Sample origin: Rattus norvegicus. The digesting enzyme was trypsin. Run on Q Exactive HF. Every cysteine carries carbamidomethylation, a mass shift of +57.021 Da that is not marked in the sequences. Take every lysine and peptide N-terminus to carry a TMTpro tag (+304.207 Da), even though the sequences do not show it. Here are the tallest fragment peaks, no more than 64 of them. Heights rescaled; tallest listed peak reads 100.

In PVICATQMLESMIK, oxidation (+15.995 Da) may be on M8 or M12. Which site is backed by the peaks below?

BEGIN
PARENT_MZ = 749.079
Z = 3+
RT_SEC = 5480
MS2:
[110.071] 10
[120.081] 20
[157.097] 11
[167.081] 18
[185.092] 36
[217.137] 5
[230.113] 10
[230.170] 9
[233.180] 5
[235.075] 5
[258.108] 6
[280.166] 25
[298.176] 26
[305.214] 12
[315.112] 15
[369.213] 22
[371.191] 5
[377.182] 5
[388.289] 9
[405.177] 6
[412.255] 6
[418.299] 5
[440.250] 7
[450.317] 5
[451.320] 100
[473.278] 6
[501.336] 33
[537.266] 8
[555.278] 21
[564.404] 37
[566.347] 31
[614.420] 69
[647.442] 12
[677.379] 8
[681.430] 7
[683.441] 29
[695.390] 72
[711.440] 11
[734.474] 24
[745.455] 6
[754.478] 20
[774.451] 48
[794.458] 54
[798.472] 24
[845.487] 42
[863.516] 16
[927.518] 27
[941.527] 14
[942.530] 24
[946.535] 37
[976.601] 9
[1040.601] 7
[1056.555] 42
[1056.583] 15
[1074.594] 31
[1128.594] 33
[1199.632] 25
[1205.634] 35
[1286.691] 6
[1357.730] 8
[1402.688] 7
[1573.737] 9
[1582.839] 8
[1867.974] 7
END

Result: site M12, PVICATQMLESM(+15.99)IK. y4 at 798.472, y5 at 927.518 and b8 at 1205.634 can be explained by M12 but not by M8.

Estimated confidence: confident, 99%
Matched peaks: 451.320 (y1) | 614.420 (b3) | 774.451 (b4) | 845.487 (b5) | 564.404 (y2) | 946.535 (b6) | 1205.634 (b8) | 501.336 (b2) | 1074.594 (b7) | 927.518 (y5) | 734.474 (y4-64) | 798.472 (y4) | 863.516 (y5-64) | 1056.583 (b7-18) | 305.214 (tag ion) | 647.442 (y3-64) | 711.440 (y3) | 976.601 (y6-64) | 1040.601 (y6)